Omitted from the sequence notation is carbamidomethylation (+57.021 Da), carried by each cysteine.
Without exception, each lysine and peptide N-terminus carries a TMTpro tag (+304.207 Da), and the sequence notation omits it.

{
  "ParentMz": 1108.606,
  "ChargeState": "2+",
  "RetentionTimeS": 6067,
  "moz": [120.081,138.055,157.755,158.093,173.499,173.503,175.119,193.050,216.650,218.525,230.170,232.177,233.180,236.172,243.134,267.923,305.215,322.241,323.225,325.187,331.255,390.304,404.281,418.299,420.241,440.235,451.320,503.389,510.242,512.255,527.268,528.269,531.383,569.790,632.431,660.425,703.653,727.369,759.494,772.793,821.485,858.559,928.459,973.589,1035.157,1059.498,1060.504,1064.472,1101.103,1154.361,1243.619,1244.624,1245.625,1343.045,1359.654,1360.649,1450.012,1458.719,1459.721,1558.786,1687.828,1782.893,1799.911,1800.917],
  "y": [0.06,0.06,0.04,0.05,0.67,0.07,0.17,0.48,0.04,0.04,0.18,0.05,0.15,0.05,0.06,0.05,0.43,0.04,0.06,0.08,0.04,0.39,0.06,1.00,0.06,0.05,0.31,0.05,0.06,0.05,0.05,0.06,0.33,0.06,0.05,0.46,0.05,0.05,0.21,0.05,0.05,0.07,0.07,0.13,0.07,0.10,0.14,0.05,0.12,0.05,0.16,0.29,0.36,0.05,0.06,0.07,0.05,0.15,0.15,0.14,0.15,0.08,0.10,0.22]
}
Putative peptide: IIEVVDAIMTTAQSHQR
Estimated probability: 99%
Theoretical neutral mass: 2215.1955 Da | Bonds covered: 11 of 16 | Taxon: Rattus norvegicus | Observed mass: 2215.197 Da
Identified fragments: y1-17 = 158.093 | y1 = 175.119 | tag ion = 305.215 | a1 = 390.304 | b1 = 418.299 | y3 = 440.235 | a2 = 503.389 | y4-17 = 510.242 | y4 = 527.268 | b2 = 531.383 | a3 = 632.431 | b3 = 660.425 | b4 = 759.494 | b5 = 858.559 | y8 = 928.459 | b6 = 973.589 | y9 = 1059.498 | y11 = 1243.619

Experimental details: The sample was sourced from Rattus norvegicus. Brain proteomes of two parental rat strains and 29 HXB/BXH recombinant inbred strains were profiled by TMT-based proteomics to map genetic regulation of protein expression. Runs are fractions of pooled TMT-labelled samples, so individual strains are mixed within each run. The sample: material: whole brain. Proteolytic enzyme: trypsin. Spectra were recorded on Orbitrap Fusion using HCD fragmentation.